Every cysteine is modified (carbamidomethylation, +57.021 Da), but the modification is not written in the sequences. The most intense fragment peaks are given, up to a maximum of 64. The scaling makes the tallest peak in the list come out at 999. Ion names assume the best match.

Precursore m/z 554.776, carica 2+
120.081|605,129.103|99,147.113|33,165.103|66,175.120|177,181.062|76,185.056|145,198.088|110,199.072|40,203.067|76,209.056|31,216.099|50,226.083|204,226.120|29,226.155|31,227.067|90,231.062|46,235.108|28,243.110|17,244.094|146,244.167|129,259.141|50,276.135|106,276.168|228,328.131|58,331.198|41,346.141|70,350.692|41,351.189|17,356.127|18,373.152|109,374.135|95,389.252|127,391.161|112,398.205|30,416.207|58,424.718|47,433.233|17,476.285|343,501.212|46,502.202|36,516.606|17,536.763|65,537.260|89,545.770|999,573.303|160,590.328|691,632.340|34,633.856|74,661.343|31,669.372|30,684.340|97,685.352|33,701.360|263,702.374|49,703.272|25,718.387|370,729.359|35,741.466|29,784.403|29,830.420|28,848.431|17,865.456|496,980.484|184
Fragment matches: imm(F) = 120.081; y1 = 175.120; a2 = 216.099; b2-H2O = 226.083; b2-NH3 = 227.067; int(QN) = 243.110; b2 = 244.094; y2-NH3 = 259.141; int(FQ) = 276.135; y2 = 276.168; y6-H2O++ = 350.692; b3-H2O = 373.152; b3-NH3 = 374.135; y3 = 389.252; b3 = 391.161; y7-NH3++ = 424.718; y7++ = 433.233; y4 = 476.285; b4-H2O = 501.212; p-H2O++ = 545.770; y5-NH3 = 573.303; y5 = 590.328; y6-NH3 = 701.360; b6-NH3 = 703.272; y6 = 718.387; y7-NH3 = 848.431; y7 = 865.456; y8 = 980.484
Likeliest peptide: QDFQNSLTR
Probability: 99%
Modifications: none; Elemental formula: C46H73N15O17; Theoretical neutral mass: 1107.5309 Da; Bond coverage: 8 of 8; Protein's organism: Homo sapiens; Residues the ladder does not order: none

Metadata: The sample derives from Homo sapiens. Fragmentation method: HCD.